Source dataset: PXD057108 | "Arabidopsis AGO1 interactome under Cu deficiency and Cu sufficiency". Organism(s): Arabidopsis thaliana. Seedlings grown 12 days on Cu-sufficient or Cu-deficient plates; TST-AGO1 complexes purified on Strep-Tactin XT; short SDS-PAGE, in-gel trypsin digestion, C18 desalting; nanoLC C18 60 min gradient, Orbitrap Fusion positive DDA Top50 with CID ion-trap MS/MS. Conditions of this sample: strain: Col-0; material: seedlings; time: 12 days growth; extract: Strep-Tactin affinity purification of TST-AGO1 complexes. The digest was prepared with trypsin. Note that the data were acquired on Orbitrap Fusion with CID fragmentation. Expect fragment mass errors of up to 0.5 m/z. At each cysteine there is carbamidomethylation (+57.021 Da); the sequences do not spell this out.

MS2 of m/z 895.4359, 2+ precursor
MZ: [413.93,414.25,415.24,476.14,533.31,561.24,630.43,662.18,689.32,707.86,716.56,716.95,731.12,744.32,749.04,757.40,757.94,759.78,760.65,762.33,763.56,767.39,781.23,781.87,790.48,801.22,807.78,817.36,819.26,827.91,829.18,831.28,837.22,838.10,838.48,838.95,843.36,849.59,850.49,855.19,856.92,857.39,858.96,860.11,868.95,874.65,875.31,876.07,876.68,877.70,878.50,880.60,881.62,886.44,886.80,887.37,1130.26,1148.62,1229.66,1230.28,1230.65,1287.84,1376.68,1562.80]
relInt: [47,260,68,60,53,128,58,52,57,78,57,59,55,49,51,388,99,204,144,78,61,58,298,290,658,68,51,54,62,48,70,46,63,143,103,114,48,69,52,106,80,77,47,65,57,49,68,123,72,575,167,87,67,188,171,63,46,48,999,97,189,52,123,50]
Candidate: IYHFPQNKEENQSR
How sure: highly likely, 90%
Modifications: none
Elemental formula: C78H116N24O25
Explained intensity: 30%
Cleavages seen: 4 of 13
Source protein: SUPPRESSOR-OF-WHITE-APRICOT/SURP RNA-binding domain containing protein 1 (SWAP1, O49570)
Position in protein: 365-378
Taxon: Arabidopsis thaliana
Precursor neutral mass: 1788.857 Da
Residues the ladder does not order: I1-Y2, P5-K8, E9-R14
Annotated peaks:
414.25: b3
415.24: b3 iso1
533.31: a4
561.24: b4
630.43: a5
744.32: y6-H2O
757.40: y12(2+)
762.33: y6
886.44: precursor-H2O(2+)
1229.66: y10
1376.68: y11